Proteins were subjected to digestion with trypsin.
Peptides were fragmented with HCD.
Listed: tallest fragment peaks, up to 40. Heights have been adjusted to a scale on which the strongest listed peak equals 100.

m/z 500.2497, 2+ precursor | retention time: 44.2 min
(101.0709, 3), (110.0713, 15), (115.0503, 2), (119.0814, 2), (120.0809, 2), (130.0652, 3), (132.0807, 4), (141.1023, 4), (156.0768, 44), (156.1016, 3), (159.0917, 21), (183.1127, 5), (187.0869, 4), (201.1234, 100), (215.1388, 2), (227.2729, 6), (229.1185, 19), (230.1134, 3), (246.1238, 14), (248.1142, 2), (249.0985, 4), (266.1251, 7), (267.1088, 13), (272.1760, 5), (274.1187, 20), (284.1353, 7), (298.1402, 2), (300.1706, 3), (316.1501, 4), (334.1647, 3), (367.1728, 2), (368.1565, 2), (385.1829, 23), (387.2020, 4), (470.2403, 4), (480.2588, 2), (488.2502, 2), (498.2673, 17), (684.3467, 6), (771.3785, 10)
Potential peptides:
  DLSWITQH - secure
Modifications: none; Error: +2.7 ppm; Bonds covered: 6 of 7; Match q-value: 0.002; Measured neutral mass: 998.485 Da; Specificity: one end was not made by the enzyme
Fragment annotation: 201.1234: a2; 156.0768: y1; 385.1829: y3; 159.0917: Imm-W; 274.1187: int. SW; 229.1185: b2; 498.2673: y4; 110.0713: Imm-H; 246.1238: int. SW-CO; 267.1088: y2-NH3; 771.3785: y6; 284.1353: y2; 266.1251: y2-H2O; 684.3467: y5; 272.1760: int. WI-CO; 316.1501: b3; 387.2020: int. LSW; 334.1647: y5-NH3^2; 230.1134: int. TQ; 300.1706: int. WI; 101.0709: Imm-Q; 480.2588: y4-H2O; 298.1402: b3-H2O; 488.2502: int. SWIT; 368.1565: y3-NH3; 215.1388: int. IT; 367.1728: y3-H2O